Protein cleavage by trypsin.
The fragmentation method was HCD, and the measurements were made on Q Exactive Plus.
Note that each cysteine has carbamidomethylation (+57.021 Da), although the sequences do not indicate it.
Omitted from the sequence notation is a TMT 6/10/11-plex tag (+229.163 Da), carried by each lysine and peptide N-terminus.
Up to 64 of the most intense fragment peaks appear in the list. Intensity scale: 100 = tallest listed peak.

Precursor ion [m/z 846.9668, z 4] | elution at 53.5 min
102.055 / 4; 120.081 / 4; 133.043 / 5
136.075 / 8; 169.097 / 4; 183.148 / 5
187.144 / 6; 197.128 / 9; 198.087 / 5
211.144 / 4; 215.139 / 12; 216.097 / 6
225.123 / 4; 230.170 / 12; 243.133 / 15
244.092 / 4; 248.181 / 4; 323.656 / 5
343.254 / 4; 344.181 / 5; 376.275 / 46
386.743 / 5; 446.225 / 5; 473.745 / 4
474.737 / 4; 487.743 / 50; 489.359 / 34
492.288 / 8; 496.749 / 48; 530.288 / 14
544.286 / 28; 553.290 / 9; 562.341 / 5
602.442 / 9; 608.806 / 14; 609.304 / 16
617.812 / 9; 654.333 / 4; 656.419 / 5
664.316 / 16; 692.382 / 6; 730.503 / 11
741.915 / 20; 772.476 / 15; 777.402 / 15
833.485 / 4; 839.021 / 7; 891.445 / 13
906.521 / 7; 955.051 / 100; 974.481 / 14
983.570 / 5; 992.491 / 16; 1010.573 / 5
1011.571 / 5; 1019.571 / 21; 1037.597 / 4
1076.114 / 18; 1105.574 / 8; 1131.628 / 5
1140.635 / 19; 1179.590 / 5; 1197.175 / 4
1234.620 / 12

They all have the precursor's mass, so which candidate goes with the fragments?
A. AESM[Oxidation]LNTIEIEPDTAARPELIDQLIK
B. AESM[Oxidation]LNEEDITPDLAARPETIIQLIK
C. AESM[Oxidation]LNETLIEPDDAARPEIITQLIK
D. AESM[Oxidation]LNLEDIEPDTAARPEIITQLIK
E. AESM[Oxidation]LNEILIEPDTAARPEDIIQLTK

Answer: A (AESM[Oxidation]LNTIEIEPDTAARPELIDQLIK). How many b and y ions does each candidate match? 16 for A, 7 for B, 12 for C, 7 for D and 5 for E.

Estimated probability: 0.99
Peak identities: Imm-E 102.055, int. TI-CO 187.144, int. TI-H2O 197.128, int. NT-H2O 198.087, int. TI 215.139, int. NT 216.097, int. IE-H2O 225.123, cleaved tag 230.170, int. IE 243.133, int. DQ 244.092, int. TIE 344.181, y(1)+ 376.275, y(2)+ 489.359, y(3)+ 602.442, b(4)+ 664.316, y(4)+ 730.503, b(5)+ 777.402, b(6)+ 891.445, y(14)++ 906.521, y(15)++ 955.051, b(7)-H2O+ 974.481, b(7)+ 992.491, y(16)-H2O++ 1010.573, y(16)++ 1019.571, y(17)++ 1076.114, b(8)+ 1105.574, y(18)-H2O++ 1131.628, y(18)++ 1140.635, y(19)++ 1197.175, b(9)+ 1234.620